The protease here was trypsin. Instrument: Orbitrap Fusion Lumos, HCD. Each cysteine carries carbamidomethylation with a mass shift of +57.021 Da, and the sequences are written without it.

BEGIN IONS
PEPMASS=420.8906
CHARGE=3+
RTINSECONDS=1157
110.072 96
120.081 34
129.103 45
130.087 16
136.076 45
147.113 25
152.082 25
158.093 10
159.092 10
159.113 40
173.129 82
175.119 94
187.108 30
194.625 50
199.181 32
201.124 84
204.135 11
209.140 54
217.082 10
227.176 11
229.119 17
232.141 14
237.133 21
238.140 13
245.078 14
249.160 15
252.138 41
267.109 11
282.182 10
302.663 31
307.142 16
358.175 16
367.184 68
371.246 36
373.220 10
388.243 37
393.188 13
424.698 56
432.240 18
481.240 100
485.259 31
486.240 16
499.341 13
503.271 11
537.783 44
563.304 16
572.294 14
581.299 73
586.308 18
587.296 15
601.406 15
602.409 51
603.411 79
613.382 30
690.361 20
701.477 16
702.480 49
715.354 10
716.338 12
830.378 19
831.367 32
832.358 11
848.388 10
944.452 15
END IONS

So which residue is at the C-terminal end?
The residue is arginine (R).

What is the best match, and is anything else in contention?
VSIIDETN[Deamidated]GRR, probability 99%

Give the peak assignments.
175.119 (y(1)); 388.243 (y(3)); 194.625 (y(3)++); 503.271 (y(4)); 252.138 (y(4)++); 302.663 (y(5)++); 367.184 (y(6)++); 848.388 (y(7)); 424.698 (y(7)++); 481.240 (y(8)++); 537.783 (y(9)++); 581.299 (y(10)++); 187.108 (b(2)); 158.093 (y(1)-NH3); 485.259 (y(4)-H2O); 486.240 (y(4)-NH3); 586.308 (y(5)-H2O); 587.296 (y(5)-NH3); 715.354 (y(6)-H2O); 716.338 (y(6)-NH3); 358.175 (y(6)-H2O++); 830.378 (y(7)-H2O); 831.367 (y(7)-NH3); 944.452 (y(8)-NH3); 572.294 (y(10)-H2O++); 282.182 (b(3)-H2O); 159.113 (a(2)); 173.129 (internal SI-CO); 199.181 (internal II-CO); 201.124 (internal SI); 217.082 (internal TN[Deamidated]); 227.176 (internal II); 229.119 (internal ID); 245.078 (internal DE)

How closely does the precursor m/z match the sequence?
The m/z calculates to 420.8896, so the error is +2.4 ppm.

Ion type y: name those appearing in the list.
y1, y3, y4, y5, y6, y7, y8, y9 and y10.

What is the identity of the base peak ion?
Ion: y(8)++. m/z: 481.240. Corresponds to the last 8 residues (IDETNGRR), charge 2+.